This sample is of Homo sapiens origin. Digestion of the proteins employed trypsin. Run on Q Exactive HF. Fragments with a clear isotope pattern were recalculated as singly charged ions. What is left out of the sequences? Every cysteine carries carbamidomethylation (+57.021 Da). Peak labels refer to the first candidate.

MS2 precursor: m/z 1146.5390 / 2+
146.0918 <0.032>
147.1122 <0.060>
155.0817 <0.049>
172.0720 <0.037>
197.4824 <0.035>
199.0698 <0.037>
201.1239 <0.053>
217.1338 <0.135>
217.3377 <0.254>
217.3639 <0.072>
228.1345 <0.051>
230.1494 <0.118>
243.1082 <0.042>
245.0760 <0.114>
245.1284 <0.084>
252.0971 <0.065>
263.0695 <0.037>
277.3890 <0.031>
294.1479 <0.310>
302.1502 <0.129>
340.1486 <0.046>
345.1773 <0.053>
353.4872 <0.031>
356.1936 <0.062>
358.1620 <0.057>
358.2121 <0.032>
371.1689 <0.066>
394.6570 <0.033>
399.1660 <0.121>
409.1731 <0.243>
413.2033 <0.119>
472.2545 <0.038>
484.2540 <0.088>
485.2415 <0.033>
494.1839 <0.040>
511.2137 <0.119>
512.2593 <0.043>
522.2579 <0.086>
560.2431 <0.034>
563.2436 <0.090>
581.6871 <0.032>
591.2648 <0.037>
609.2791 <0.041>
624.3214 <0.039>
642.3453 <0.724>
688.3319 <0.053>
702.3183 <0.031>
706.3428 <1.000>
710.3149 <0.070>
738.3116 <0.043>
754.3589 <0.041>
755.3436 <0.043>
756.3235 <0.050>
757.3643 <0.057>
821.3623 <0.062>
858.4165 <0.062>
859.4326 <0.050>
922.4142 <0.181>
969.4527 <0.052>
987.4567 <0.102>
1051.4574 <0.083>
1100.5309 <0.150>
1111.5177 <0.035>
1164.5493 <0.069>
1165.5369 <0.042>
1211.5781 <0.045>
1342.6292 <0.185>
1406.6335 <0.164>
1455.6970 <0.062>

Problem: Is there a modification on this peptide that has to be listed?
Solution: Yes, the peptide is modified: oxidation on M19.

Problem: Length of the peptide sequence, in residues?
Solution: Length: 20 residues.

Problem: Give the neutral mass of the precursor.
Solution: 2291.063 Da, which is the difference m/z − 1.00728 multiplied by 2.

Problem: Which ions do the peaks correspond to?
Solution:
y1 147.1122
y2 294.1479
y3 409.1731
y4 522.2579
y6 706.3428
y7 821.3623
y8 922.4142
y9 1051.4574
y10 1164.5493
y12 1406.6335
b2 245.0760
b3 358.1620
y2-CH4SO 230.1494
y3-CH4SO 345.1773
y6-CH4SO 642.3453
y6-H2O 688.3319
y8-CH4SO 858.4165
y9-CH4SO 987.4567
b3-H2O 340.1486
b5-H2O 511.2137
b7-H2O 755.3436
b7-NH3 756.3235
internal GP 155.0817
internal NG 172.0720
internal SL 201.1239
internal PF-CO 217.1338
internal LN 228.1345
internal NQ 243.1082
internal PF 245.1284
internal DM[Oxidation] 263.0695
internal GPF 302.1502
internal LNQ 356.1936
internal PFL 358.2121
internal DPSL 413.2033
internal PFLN 472.2545

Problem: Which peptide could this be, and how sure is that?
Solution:
1. EDLNGPFLNQLETDPSLDM[Oxidation]K (0.99)

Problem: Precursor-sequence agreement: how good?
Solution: Theoretical m/z 1146.5386; mass error +0.3 ppm.

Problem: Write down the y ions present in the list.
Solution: y1, y2, y3, y4, y6, y7, y8, y9, y10 and y12.

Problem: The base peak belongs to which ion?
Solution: m/z 706.3428 is y6: the last 6 residues (PSLDMK), charge 1+.

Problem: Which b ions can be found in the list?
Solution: b2 and b3.